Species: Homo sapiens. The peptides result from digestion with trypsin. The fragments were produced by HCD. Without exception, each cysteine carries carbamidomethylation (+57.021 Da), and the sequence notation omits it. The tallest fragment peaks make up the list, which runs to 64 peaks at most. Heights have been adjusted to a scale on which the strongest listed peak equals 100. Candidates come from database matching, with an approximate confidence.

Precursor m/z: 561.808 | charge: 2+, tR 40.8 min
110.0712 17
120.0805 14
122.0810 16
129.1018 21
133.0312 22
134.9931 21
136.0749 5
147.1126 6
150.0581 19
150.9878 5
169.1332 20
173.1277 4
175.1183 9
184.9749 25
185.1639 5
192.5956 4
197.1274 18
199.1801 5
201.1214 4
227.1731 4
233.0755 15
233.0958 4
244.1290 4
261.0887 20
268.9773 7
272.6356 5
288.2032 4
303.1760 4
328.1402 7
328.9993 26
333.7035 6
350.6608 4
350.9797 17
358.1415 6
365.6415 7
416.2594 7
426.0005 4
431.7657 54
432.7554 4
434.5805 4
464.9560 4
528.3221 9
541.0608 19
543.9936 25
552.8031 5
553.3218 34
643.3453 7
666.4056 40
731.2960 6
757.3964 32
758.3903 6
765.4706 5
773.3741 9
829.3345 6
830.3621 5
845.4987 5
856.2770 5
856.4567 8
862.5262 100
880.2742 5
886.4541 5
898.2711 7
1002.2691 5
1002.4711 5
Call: MQ[Deamidated]PVIHLQR
Probability correct: 0.99
Modified residues: deamidation on Q2 | Formula: C49H83N15O13S | Theoretical neutral mass: 1121.6015 Da | Protein match: Kinetochore-associated protein NSL1 homolog (NSL1, Q96IY1) | Organism: Homo sapiens | Order not shown by the fragments: M1-Q2
Explained peaks: {"175.1183": "y1+", "303.1760": "y2+", "416.2594": "y3+", "553.3218": "y4+", "666.4056": "y5+", "333.7035": "y5++", "765.4706": "y6+", "862.5262": "y7+", "431.7657": "y7++", "261.0887": "b2+", "358.1415": "b3+", "845.4987": "y7-NH3+", "233.0958": "a2+", "552.8031": "precursor-H2O++", "110.0712": "imm H"}